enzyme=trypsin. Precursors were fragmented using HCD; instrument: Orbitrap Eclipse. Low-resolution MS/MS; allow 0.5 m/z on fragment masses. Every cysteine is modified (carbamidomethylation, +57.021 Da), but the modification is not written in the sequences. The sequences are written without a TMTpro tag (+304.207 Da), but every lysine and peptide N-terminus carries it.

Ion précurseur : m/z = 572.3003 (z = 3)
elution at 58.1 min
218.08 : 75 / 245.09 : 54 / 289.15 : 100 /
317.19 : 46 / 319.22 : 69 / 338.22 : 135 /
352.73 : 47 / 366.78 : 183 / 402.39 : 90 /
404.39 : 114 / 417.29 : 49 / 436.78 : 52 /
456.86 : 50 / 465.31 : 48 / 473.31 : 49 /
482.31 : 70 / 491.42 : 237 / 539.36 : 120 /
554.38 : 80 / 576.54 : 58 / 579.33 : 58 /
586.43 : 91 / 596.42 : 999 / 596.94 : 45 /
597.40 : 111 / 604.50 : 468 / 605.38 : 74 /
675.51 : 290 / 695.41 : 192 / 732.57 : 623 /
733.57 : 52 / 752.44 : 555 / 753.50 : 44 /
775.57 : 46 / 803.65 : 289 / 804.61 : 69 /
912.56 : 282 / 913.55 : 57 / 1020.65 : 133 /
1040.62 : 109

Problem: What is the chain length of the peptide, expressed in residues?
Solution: Its length is 15 residues.

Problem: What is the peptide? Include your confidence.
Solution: VSLAGACGVGGYGSR
ID confidence: 0.99

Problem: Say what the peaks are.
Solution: y6+ = 596.42, b5+ = 732.57, y8+ = 752.44, b3+ = 604.50, b4+ = 675.51, b6+ = 803.65, y9+ = 912.56, b2+ = 491.42, y7+ = 695.41, b5++ = 366.78, b8+ = 1020.65, y5+ = 539.36, b1+ = 404.39, y11+ = 1040.62, b3-H2O+ = 586.43, b6++ = 402.39, b3+ iso1 = 605.38, y4+ = 482.31, y3+ = 319.22, b6+ iso1 = 804.61, a3+ = 576.54, y6-NH3+ = 579.33, y9+ iso1 = 913.55, b5+ iso1 = 733.57, y9++ = 456.86, y4-NH3+ = 465.31, a6+ = 775.57, y8+ iso1 = 753.50